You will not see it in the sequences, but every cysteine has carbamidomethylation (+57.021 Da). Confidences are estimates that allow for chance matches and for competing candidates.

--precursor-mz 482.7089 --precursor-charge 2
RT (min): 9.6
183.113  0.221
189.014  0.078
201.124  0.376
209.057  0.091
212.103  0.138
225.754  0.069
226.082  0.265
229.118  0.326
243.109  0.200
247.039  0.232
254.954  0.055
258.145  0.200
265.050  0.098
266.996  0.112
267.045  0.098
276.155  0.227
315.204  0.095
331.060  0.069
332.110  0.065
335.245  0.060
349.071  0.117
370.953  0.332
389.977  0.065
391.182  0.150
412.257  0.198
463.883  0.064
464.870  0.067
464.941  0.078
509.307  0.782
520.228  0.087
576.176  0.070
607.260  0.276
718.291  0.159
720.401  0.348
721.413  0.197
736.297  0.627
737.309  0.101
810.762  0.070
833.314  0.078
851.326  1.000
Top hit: LDESEDEK
How sure: 99%
Formula: C38H61N9O20 | Theoretical neutral mass: 963.4033 Da | Mass error: -0.0 ppm | Bond coverage: 6 of 7 | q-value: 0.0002
Fragment annotation: {"a2": 201.124, "b2": 229.118, "y2-H2O": 258.145, "y2": 276.155, "internal DES": 332.110, "y3": 391.182, "y4": 520.228, "y5": 607.260, "y6-H2O": 718.291, "y6": 736.297, "y7-H2O": 833.314, "y7": 851.326}
Probable co-eluting peptide: NQPNPPPAK (2+), giving b2 243.109, y3 315.204, y4 412.257, y5 509.307, y7 720.401

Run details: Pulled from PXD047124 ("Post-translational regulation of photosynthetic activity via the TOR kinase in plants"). Species sampled: Nicotiana benthamiana. Recorded for this sample: material: leaf; treatment: biotin labelling; time: 30 min; extract: streptavidin enrichment of biotinylated proteins. Proteolysis was carried out with trypsin. For these measurements the instrument was Q Exactive and fragmentation was done by HCD.